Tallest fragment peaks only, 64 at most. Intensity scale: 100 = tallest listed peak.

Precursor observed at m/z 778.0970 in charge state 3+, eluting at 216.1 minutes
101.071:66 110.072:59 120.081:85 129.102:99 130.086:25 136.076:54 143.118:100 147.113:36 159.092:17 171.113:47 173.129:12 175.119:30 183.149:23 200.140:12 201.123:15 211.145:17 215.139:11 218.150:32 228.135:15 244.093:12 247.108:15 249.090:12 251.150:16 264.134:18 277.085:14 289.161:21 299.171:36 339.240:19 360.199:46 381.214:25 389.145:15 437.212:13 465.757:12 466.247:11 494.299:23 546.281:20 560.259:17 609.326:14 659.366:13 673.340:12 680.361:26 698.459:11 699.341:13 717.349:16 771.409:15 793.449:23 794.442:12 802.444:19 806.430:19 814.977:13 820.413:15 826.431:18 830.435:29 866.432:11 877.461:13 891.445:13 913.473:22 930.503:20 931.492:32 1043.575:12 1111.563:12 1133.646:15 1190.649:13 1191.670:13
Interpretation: AVQYNEPLKVFLHLADIYAK
Chance of being right: 99%
Modifications: none
Chemical formula: C111H170N26O29
Theoretical neutral mass: 2331.2627 Da
Bond coverage: 11 of 19
Taxon: Homo sapiens
Precursor neutral mass: 2331.269 Da
Residues whose order the peaks leave open: A1-V2, Y4-V10, F11-L12
Ion assignments:
101.071 66 imm(Q)
110.072 59 imm(H)
120.081 85 imm(F)
129.102 99 y(1)-H2O
130.086 25 y(1)-NH3
136.076 54 imm(Y)
143.118 100 a(2)
147.113 36 y(1)
159.092 17 ?
171.113 47 b(2)
173.129 12 ?
175.119 30 ?
183.149 23 PL-CO internal
200.140 12 y(2)-H2O
201.123 15 y(2)-NH3
211.145 17 PL internal
215.139 11 ?
218.150 32 y(2)
228.135 15 VQ internal
244.093 12 NE internal
247.108 15 ?
249.090 12 ?
251.150 16 LH internal
264.134 18 ?
277.085 14 ?
289.161 21 ?
299.171 36 b(3)
339.240 19 PLK internal
360.199 46 ?
381.214 25 y(3)
389.145 15 ?
437.212 13 HLAD internal
465.757 12 y(8)^2
466.247 11 ?
494.299 23 y(4)
546.281 20 ?
560.259 17 ?
609.326 14 y(5)
659.366 13 ?
673.340 12 ?
680.361 26 y(6)
698.459 11 PLKVFL internal
699.341 13 ?
717.349 16 ?
771.409 15 ?
793.449 23 y(7)
794.442 12 ?
802.444 19 ?
806.430 19 ?
814.977 13 ?
820.413 15 ?
826.431 18 ?
830.435 29 ?
866.432 11 ?
877.461 13 ?
891.445 13 ?
913.473 22 y(8)-NH3
930.503 20 y(8)
931.492 32 ?
1043.575 12 ?
1111.563 12 ?
1133.646 15 ?
1190.649 13 y(10)
1191.670 13 ?

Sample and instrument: Organism: Homo sapiens. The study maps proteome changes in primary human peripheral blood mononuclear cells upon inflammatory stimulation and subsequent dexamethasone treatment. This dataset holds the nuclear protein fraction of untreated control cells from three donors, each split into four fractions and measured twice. Proteins were subjected to digestion with trypsin. Method used for fragmentation: HCD.